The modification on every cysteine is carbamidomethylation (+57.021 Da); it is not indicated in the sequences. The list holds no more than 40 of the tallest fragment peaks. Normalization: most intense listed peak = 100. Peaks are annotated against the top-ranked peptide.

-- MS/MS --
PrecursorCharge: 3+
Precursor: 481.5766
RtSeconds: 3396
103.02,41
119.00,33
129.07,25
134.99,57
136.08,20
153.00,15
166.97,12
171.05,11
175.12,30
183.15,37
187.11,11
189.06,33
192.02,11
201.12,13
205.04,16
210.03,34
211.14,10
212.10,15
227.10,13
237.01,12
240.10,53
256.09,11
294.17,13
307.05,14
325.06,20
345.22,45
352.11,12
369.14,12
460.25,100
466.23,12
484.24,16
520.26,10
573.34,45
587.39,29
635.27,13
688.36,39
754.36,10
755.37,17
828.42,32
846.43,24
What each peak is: [(175.12, "y1 +R"), (345.22, "y3 +AV"), (460.25, "y4 +D"), (573.34, "y5 +L"), (688.36, "y6 +D"), (846.43, "y8 +GT"), (828.42, "y8-H2O"), (240.10, "b2-H2O"), (369.14, "b3-H2O"), (183.15, "internal-PI-CO"), (211.14, "internal-PI"), (227.10, "internal-EP"), (484.24, "internal-PIGTD")]
ID: EQEPIGTDLDAVR, very strong
Chemical formula: C60H99N17O24
Share of listed intensity explained: 47%
Protein's organism: Homo sapiens
Observed mass: 1441.708 Da

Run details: Material from Homo sapiens was analysed. Sample details: strain: U2OS; material: cells; method: Q Exactive HF. For digestion, trypsin was used. Fragmentation mode: HCD.